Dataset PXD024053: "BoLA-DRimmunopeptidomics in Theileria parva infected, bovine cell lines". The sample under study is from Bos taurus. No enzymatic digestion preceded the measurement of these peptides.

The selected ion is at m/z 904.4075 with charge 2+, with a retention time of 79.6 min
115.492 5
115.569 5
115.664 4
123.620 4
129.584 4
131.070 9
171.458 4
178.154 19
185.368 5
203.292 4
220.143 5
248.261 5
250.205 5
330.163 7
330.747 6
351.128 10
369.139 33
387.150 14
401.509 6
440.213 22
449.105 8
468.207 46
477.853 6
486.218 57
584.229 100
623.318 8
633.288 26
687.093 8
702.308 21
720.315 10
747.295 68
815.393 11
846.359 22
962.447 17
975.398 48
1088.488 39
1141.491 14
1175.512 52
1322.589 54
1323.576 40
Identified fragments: 584.229 y5 | 747.295 y6 +Y | 846.359 y7 +V | 975.398 y8 +E | 1088.488 y9 +I | 1175.512 y10 +S | 1322.589 y11 +F | 387.150 b4 | 486.218 b5 +V | 633.288 b6 +F | 720.315 b7 +S | 962.447 b9 +IE | 369.139 b4-H2O | 468.207 b5-H2O | 702.308 b7-H2O | 815.393 b8-H2O | 330.163 int(SIE)
Matches:
#1 [Gln->pyro-Glu]-QTSSVFSIEVYPEDHS | 99%
Formula: C80H114N18O30 | Precursor error: +3.1 ppm | Share of listed intensity explained: 75% | Backbone bonds with an ion: 8 of 15 | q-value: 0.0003 | Protein's organism: Bos taurus | Order taken from the database: Q1-S4, P12-S16